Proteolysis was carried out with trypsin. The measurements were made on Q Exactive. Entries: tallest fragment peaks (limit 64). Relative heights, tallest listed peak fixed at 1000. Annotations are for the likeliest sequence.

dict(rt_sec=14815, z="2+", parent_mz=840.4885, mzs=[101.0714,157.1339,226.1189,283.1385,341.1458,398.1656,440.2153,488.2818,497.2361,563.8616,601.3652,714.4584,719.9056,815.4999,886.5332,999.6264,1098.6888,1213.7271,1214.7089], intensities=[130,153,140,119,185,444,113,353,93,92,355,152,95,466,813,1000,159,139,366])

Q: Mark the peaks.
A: 488.2818: y4; 601.3652: y5 +L; 714.4584: y6 +L; 815.4999: y7 +T; 886.5332: y8 +A; 999.6264: y9 +L; 1098.6888: y10 +V; 1213.7271: y11 +D; 719.9056: y13(2+) +PQ; 157.1339: a2; 226.1189: int(PQ); 283.1385: int(GPQ); 341.1458: int(PQD); 398.1656: int(GPQD); 440.2153: int(PQDV); 101.0714: immonium Q

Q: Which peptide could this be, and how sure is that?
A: AIGPQDVLATLLNNLK (very strong)

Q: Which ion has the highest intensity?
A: m/z: 999.6264 | Ion: y9 | Description: the last 9 residues (LATLLNNLK), charge 1+

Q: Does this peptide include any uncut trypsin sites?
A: Missed sites: 0.

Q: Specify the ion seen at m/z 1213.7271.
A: mz=1213.7271; ion=y11; description=the last 11 residues (DVLATLLNNLK), charge 1+

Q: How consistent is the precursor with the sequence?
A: The calculated m/z is 840.4882, so the error is +0.4 ppm.